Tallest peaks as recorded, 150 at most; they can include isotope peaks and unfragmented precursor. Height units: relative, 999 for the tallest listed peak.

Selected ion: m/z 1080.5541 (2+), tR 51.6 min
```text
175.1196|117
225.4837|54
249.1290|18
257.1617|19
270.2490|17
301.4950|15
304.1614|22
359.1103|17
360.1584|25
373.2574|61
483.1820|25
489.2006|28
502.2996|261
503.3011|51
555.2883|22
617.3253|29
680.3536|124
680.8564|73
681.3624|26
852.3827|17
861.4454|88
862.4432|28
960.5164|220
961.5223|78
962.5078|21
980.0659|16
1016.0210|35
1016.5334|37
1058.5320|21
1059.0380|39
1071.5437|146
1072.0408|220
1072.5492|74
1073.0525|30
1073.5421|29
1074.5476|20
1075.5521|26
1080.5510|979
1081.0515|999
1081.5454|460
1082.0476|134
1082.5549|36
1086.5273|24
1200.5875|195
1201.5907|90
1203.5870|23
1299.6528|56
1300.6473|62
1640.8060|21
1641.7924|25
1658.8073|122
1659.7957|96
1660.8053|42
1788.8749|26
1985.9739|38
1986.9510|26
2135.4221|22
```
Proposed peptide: ETTLGALDRQDVPFDEVVR
Match confidence: very high
Mods: none | Monoisotopic mass: 2159.0859 Da | Mass error: +3.6 ppm | Share of listed intensity explained: 88% | Order not shown by the fragments: T2-D8, P13-F14
Matched peaks: 1081.0515: precursor^2+i, 1080.5510: precursor^2, 1081.5454: precursor^2+2i, 502.2996: y(4), 1072.0408: precursor-NH3^2, 960.5164: y(8), 1200.5875: b(11), 1071.5437: precursor-H2O^2, 1082.0476: precursor^2+3i, 680.3536: y(11)^2, 1658.8073: b(15), 175.1196: y(1), 1201.5907: b(11)+i, 861.4454: y(7), 961.5223: y(8)+i, 1072.5492: precursor-NH3^2+i, 680.8564: y(11)^2+i, 1300.6473: b(12)+i, 373.2574: y(3), 1299.6528: b(12), 503.3011: y(4)+i, 1985.9739: b(18), 1016.0210: y(18)^2, 1073.0525: precursor-NH3^2+2i, 617.3253: y(5), 489.2006: internal-PFDE, 862.4432: y(7)+i, 681.3624: y(11)^2+2i, 1075.5521: y(9), 1641.7924: b(15)-NH3, 360.1584: internal-PFD, 1203.5870: y(10), 1640.8060: b(15)-H2O, 257.1617: y(2)-NH3

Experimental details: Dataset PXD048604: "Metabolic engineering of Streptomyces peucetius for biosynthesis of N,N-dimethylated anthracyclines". The sample analysed here came from Streptomyces peucetius subsp. caesius. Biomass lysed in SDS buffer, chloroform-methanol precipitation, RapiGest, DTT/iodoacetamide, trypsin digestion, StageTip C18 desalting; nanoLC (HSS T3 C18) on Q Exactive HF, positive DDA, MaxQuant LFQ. The proteins had been digested by trypsin. Instrument and fragmentation method: Q Exactive HF, HCD.